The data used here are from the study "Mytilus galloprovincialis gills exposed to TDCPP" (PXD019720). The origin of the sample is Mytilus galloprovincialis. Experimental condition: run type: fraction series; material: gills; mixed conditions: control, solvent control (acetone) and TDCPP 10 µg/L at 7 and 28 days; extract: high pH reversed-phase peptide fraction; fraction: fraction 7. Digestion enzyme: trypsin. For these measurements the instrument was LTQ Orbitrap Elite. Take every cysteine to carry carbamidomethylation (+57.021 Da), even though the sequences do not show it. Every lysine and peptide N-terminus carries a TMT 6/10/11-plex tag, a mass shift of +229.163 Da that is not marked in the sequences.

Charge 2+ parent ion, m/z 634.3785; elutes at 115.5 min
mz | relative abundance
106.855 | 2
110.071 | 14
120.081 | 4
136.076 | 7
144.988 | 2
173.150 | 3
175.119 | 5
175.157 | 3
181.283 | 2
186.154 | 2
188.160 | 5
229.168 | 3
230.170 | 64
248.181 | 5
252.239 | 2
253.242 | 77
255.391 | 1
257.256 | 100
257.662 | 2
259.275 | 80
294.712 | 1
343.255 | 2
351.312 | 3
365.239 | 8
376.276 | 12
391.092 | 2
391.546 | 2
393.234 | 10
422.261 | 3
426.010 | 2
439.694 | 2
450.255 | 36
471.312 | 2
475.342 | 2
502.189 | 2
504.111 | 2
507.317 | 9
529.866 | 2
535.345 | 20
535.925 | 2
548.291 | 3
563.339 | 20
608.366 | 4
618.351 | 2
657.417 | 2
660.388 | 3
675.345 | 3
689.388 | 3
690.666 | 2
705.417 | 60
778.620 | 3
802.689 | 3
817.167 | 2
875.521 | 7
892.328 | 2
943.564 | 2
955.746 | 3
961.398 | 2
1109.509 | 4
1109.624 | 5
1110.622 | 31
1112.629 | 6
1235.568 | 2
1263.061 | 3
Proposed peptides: {"YGIPTMK": "firm, 99%"}
Modifications: only the fixed ones; Intensity explained: 39%; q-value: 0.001; Precursor neutral mass: 1266.742 Da; Order not shown by the fragments: none
Labelled peaks:
- Imm-Y, 136.076
- intact tag, 230.170
- a1+, 365.239
- y1+, 376.276
- b1+, 393.234
- a2+, 422.261
- b2+, 450.255
- y2+, 507.317
- a3+, 535.345
- b3+, 563.339
- y3+, 608.366
- b4+, 660.388
- y4+, 705.417
- y6+, 875.521